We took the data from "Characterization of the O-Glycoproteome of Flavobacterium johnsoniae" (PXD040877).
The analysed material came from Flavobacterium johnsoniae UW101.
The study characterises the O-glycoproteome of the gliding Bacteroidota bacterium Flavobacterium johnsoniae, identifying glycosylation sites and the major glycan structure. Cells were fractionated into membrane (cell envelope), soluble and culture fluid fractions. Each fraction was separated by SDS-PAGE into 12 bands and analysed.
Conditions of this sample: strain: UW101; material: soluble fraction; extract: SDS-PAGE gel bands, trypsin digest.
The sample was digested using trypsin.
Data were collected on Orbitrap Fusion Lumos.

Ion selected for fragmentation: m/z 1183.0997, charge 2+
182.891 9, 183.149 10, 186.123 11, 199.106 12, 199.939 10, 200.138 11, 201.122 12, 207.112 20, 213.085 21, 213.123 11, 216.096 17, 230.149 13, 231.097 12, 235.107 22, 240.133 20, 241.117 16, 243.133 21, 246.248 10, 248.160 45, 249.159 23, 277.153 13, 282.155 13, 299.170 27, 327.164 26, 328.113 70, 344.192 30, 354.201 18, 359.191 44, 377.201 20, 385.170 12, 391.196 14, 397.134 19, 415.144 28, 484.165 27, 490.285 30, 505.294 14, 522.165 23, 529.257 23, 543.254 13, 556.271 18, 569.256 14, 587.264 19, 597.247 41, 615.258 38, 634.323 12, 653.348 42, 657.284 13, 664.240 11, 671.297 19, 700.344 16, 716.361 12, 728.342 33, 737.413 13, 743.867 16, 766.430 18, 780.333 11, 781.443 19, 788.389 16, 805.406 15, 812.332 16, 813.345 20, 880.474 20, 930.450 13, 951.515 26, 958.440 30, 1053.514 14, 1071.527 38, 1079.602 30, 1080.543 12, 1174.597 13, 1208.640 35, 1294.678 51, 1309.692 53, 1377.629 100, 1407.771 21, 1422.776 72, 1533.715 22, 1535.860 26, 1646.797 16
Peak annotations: {"213.123": "b2-NH3", "230.149": "b2", "248.160": "y2", "299.170": "internal ANL", "327.164": "b3-NH3", "328.113": "internal PDD", "344.192": "b3", "359.191": "y3-H2O", "377.201": "y3", "391.196": "internal NLY", "415.144": "internal PDDS", "490.285": "y4", "556.271": "b5", "615.258": "internal PDDSSL", "634.323": "b12-H2O²⁺", "653.348": "y5", "671.297": "b6", "766.430": "y6", "880.474": "y7", "930.450": "a9", "951.515": "y8", "958.440": "b9", "1053.514": "b10-H2O", "1071.527": "b10", "1080.543": "y9", "1174.597": "parent-NH3²⁺", "1294.678": "y11", "1407.771": "y12"}
Peptide call: KTNPDDSSLILTEANLYLETK (confidence 99%)
Mods: none; Molecular formula: C103H169N25O38; Calculated monoisotopic mass: 2364.2060 Da; Species: Flavobacterium johnsoniae; Order taken from the database: K1-T2, P4-D5, S7-L9, L11-T12, T20-K21